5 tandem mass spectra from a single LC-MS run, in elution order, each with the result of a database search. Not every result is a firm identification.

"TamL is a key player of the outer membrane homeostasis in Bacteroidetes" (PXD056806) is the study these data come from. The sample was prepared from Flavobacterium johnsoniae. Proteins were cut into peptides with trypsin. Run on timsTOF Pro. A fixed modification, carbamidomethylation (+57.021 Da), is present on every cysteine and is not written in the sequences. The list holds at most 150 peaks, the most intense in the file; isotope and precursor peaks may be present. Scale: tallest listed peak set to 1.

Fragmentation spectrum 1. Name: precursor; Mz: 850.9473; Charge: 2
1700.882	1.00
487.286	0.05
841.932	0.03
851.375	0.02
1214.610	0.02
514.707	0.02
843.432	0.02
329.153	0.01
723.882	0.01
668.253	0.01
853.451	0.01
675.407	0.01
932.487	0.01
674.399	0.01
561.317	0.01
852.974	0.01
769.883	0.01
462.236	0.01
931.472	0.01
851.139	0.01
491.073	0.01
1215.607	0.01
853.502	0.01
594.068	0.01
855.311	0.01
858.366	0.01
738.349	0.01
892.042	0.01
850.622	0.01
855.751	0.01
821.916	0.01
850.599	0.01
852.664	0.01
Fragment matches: 329.153: y3-NH3 | 487.286: b4 | 841.932: precursor-H2O^2 | 931.472: y8 | 1214.610: y11 | 1215.607: y11 M+1 | 1700.882: precursor
Candidate sequences:
1. KETKPADEELTLGNR, uncertain, 60%

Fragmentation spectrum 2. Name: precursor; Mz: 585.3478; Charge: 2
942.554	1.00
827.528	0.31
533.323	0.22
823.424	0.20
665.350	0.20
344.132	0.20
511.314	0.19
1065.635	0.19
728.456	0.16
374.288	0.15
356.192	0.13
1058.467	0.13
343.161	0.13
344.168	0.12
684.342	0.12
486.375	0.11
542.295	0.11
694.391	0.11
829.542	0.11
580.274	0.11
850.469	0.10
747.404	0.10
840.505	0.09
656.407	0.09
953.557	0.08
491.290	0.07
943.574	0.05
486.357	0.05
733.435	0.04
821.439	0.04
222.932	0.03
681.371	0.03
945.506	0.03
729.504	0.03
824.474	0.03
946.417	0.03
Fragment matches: 343.161: b3 | 356.192: internal GNAL | 486.357: y4 | 684.342: b7 | 728.456: y7 | 827.528: y8 | 942.554: y9
Candidate sequences:
1. NIDVGNALLIK, probable, 90%
From protein: Uncharacterized protein (Fjoh_3614, A5FDT9)

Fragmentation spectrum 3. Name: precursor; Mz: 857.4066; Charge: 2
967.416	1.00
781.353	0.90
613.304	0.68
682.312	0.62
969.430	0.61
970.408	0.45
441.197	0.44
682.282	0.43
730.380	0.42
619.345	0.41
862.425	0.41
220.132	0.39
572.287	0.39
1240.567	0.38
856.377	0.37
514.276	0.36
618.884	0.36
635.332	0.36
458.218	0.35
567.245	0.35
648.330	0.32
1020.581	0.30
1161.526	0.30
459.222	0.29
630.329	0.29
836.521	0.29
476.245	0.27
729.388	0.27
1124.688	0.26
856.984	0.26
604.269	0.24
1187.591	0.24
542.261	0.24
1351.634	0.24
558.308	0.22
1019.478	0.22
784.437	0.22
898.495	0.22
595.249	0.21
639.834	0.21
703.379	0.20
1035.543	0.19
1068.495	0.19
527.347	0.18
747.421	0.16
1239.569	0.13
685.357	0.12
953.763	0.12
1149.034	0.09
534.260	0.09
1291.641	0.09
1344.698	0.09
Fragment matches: 476.245: b4 | 595.249: y5 | 630.329: b6-H2O | 648.330: b6 | 682.282: y6 | 729.388: b7-H2O | 730.380: b7-NH3 | 781.353: y7 | 967.416: y9 | 1351.634: y13
Candidate sequences:
1. QSFITAVGEVSDAM(ox)SR, probable, 90%
From protein: Efflux transporter, outer membrane factor (OMF) lipoprotein, NodT family (SAMN05444388_104360, A0A1M5MYZ2)

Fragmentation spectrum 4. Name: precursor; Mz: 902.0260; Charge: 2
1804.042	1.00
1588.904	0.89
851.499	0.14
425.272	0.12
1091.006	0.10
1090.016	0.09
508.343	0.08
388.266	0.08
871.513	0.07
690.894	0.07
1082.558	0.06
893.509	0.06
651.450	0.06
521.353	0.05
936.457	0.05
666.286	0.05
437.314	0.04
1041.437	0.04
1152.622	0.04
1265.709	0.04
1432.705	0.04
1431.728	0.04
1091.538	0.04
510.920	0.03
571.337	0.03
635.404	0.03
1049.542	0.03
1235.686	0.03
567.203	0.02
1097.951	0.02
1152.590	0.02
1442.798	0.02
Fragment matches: 425.272: b4 | 437.314: internal IPLL | 651.450: b6 | 851.499: y16^2 | 893.509: precursor-NH3^2 | 1152.590: y11 | 1265.709: y12 | 1588.904: y15
Candidate sequences:
1. TIPLLLAENHDVVGLAK, probable, 90%
From protein: ATP-dependent RNA helicase DeaD (SAMN05444388_110135, A0A1M5SU20)

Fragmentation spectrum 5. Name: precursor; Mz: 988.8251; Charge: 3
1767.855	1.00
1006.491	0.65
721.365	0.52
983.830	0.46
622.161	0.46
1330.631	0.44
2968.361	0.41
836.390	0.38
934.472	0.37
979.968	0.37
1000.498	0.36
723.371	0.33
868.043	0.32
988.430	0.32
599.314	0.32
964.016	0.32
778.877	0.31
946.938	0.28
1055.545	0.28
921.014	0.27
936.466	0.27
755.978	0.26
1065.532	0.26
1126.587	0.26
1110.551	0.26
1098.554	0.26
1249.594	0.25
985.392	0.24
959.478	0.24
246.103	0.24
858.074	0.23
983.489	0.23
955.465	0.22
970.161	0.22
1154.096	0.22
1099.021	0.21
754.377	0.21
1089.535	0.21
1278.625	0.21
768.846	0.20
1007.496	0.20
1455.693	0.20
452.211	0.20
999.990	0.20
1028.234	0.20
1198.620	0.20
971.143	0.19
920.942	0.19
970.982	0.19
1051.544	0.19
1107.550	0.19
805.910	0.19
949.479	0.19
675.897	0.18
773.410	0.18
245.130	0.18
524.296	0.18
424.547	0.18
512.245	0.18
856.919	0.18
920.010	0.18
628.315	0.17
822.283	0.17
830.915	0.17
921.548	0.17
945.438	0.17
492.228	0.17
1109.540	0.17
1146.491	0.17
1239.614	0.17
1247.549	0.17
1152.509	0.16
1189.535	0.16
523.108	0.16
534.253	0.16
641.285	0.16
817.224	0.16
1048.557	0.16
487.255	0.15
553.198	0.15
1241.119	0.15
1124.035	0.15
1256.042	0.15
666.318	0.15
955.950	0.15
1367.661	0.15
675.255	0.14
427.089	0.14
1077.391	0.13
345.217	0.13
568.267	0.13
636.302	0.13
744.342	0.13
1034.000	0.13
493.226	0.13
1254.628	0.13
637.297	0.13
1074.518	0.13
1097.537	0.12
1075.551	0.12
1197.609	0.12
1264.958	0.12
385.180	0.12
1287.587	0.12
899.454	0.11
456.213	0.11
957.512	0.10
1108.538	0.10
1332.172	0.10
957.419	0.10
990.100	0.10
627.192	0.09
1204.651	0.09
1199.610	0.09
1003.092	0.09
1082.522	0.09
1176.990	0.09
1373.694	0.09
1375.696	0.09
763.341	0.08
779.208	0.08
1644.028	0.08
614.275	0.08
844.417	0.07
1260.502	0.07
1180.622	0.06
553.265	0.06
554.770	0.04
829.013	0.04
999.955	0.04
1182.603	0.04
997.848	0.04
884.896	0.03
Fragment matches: 487.255: b5 | 553.265: y4 | 641.285: b7-NH3 | 721.365: y6 | 754.377: b8-NH3 | 836.390: y7 | 899.454: b9 | 946.938: y17-NH3^2 | 949.479: y8 | 955.465: y17^2 | 1006.491: y9 | 1007.496: y9 M+1 | 1055.545: b11 | 1089.535: y10-H2O | 1097.537: y20^2 | 1107.550: y10 | 1109.540: b12-NH3 | 1126.587: b12 | 1154.096: y21^2 | 1180.622: b13-NH3 | 1197.609: b13 | 1239.614: y23^2 | 1254.628: y11 | 1767.855: y15
Candidate sequences:
1. GTTQVGNIQGVAAPEWTFTGLDPATNYR, probable, 90%
From protein: SprB (sprB, A1E5U5)